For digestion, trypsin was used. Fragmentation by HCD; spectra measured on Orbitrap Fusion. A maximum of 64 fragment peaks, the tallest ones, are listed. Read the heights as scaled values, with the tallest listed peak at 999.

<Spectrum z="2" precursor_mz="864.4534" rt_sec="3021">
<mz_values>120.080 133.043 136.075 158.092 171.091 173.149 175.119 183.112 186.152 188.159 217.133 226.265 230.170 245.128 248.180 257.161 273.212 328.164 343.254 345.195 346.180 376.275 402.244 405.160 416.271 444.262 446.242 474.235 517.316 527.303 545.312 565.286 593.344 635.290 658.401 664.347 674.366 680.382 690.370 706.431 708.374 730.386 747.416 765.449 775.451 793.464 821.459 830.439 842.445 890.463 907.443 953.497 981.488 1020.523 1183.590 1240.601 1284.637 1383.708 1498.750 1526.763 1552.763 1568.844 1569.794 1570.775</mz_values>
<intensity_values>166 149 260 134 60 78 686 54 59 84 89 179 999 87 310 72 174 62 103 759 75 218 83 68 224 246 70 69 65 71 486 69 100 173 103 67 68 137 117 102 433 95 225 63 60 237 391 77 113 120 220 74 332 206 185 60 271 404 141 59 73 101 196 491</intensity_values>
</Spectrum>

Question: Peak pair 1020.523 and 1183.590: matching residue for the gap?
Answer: The gap is 163.067, which matches tyrosine (Y), residue mass 163.063.

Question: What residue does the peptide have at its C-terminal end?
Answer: Arginine [R].

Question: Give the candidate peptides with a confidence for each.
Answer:
1) [+229.1629]-DVTYIC[+57.0215]PFTGAVR: 0.99

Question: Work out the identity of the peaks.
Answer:
120.080	imm(F)
133.043	imm(C(cam))
136.075	imm(Y)
158.092	y1-NH3
175.119	y1
217.133	internal PF-CO
230.170	cleaved tag
245.128	internal PF
257.161	y2-NH3
345.195	b1
402.244	y4
405.160	internal C[+57.0215]PF
416.271	a2
444.262	b2
474.235	internal PFTGA
517.316	a3
527.303	b3-H2O
545.312	b3
680.382	a4
690.370	b4-H2O
708.374	b4
730.386	y7-NH3
747.416	y7
793.464	a5
821.459	b5
907.443	y8
953.497	a6
981.488	b6
1020.523	y9
1183.590	y10
1284.637	y11

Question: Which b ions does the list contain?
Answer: b1, b2, b3, b4, b5 and b6.

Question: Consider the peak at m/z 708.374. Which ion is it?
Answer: The peak at m/z 708.374 is the ion b4, which here means the first 4 residues (DVTY), charge 1+.

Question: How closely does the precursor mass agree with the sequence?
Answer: Calculated m/z: 864.4530; error: +0.4 ppm.

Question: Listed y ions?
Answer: y1, y4, y7, y8, y9, y10 and y11.